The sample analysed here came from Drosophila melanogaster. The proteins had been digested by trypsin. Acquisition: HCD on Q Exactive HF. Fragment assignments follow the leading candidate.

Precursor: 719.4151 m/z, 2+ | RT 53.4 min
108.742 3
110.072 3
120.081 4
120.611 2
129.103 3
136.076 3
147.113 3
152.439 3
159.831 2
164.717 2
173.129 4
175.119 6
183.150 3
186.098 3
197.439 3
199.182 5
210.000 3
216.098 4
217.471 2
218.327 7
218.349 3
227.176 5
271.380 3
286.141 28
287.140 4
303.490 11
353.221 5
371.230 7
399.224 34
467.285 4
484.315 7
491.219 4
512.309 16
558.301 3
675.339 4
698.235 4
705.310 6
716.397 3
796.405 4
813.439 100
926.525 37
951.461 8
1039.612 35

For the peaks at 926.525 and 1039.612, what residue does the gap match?
The observed gap, 113.087, agrees with the residue mass of leucine or isoleucine (L/I), 113.084.

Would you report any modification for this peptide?
No, none.

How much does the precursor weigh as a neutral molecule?
Applying (m/z − 1.00728) × 2 yields 1436.816 Da.

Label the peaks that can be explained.
175.119,y1 +R
813.439,y7
926.525,y8 +I
1039.612,y9 +I
286.141,b3 +GDL
399.224,b4 +I
512.309,b5 +I
796.405,y7-NH3
371.230,a4
484.315,a5
199.182,LI-CO internal
227.176,LI internal
110.072,imm H
136.076,imm Y

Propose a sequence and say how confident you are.
GDLIIIPAGIYHR (confident)